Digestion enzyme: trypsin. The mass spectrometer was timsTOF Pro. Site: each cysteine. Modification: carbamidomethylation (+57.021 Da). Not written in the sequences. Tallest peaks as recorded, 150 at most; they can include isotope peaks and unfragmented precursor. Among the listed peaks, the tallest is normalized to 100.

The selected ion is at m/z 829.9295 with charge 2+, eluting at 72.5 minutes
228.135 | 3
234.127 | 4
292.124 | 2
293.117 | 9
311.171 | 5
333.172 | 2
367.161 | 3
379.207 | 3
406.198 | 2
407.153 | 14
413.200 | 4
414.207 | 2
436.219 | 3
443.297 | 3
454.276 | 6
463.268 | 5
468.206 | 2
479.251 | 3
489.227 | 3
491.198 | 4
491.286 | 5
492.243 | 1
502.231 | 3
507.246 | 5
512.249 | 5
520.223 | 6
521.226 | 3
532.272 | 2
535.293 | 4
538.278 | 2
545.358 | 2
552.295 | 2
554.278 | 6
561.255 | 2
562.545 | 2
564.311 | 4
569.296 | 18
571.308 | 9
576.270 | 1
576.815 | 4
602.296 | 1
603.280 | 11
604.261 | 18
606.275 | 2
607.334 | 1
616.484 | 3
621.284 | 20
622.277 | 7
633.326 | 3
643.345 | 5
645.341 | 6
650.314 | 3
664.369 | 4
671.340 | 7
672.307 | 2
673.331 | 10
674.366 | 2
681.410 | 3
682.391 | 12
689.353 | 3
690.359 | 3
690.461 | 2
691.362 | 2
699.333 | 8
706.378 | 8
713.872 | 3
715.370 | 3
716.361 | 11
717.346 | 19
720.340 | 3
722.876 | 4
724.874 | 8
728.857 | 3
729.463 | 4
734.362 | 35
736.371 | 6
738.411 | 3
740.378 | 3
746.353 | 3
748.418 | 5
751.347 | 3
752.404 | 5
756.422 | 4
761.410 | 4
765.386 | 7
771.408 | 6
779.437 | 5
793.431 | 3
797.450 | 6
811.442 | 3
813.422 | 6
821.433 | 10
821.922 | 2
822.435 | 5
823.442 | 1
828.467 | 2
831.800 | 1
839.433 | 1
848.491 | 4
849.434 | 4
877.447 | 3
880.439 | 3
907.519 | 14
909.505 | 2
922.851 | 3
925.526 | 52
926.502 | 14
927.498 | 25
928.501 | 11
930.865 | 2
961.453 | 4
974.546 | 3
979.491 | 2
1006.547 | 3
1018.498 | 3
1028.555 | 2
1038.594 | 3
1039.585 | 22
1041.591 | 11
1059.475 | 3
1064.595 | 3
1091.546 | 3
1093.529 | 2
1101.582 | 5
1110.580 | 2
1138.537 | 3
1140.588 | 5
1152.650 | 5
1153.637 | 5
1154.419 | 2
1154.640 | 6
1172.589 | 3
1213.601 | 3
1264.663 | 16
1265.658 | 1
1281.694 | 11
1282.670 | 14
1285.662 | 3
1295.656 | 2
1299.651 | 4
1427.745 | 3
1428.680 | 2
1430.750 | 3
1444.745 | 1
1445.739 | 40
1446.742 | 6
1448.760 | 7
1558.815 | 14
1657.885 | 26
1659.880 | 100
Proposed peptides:
1. TIYENLPFLNGIHK 0.90
Formula: C78H119N19O21; Calculated monoisotopic mass: 1657.8828 Da; Mass error: -23.1 ppm; Neutral mass: 1657.844 Da; Stretches of unproven order: P7-F8, L9-N10, G11-K14
Labelled peaks: y4 454.28; y6 681.41; y8 925.53; y8²⁺ 463.27; y9 1038.59; y10 1152.65; y11 1281.69; y12 1444.75; y12²⁺ 722.88; y13²⁺ 779.44; b4 507.25; b5 621.28; b6 734.36; y6-NH3 664.37; y7-NH3 811.44; y11-NH3 1264.66; y12-NH3 1427.75; y12-H2O²⁺ 713.87; b4-H2O 489.23; b5-H2O 603.28; b5-NH3 604.26; b6-H2O 716.36; b6-NH3 717.35; b7-H2O 813.42; b8-NH3 961.45; a4 479.25; a6 706.38; parent-NH3²⁺ 821.43; int(IYE) 406.20; int(YEN) 407.15; y11-NH3+i 1265.66